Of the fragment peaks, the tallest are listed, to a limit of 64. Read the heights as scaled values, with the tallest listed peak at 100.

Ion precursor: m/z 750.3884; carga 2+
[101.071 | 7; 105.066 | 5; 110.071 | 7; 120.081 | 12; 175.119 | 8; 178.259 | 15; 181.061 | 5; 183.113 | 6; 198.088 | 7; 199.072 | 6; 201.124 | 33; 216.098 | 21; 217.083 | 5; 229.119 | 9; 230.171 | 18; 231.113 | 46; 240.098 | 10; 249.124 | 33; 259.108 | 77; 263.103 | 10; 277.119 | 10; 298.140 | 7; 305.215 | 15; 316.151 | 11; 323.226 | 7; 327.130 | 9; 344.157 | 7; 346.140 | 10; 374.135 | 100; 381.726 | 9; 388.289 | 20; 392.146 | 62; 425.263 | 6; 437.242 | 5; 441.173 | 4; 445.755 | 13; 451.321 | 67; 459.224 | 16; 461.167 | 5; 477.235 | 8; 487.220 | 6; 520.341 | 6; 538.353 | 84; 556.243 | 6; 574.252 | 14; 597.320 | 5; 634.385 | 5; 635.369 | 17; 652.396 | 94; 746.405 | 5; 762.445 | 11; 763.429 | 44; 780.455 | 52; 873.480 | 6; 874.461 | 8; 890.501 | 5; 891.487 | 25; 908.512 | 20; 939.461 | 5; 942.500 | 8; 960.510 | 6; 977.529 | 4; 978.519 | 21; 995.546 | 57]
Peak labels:
  451.321 y1 +K(tmtpro)
  538.353 y2 +S
  652.396 y3 +N
  780.455 y4 +Q
  908.512 y5 +Q
  995.546 y6 +S
  277.119 b2 +EF
  392.146 b3 +D
  520.341 y2-H2O
  634.385 y3-H2O
  635.369 y3-NH3
  762.445 y4-H2O
  763.429 y4-NH3
  890.501 y5-H2O
  891.487 y5-NH3
  445.755 y5-H2O(2+)
  977.529 y6-H2O
  978.519 y6-NH3
  259.108 b2-H2O
  374.135 b3-H2O
  487.220 b4-H2O
  574.252 b5-H2O
  249.124 a2
  183.113 IS-H2O internal
  198.088 SQ-H2O internal
  201.124 IS internal
  216.098 SQ internal
  229.119 DI internal
  263.103 FD internal
  298.140 DIS-H2O internal
  316.151 DIS internal
  344.157 SQQ internal
  101.071 immonium Q
  120.081 immonium F
  305.215 whole tag
Best candidate: EFDISQQNSK(tmtpro), confident
Modifications: a TMTpro tag on K10
Theoretical neutral mass: 1498.7588 Da
Error: +2.3 ppm
Explained intensity: 78%
Bond coverage: 8 of 9
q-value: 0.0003
Species: Mus musculus
Precursor neutral mass: 1498.762 Da
Order taken from the database: E1-F2

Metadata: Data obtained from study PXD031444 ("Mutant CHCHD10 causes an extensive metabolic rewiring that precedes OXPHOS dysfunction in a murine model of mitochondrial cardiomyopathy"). Organism(s): Mus musculus. Experimental condition: material: heart. The enzyme used for digestion was trypsin. Instrument used: Orbitrap Fusion Lumos. Fragmentation used: HCD.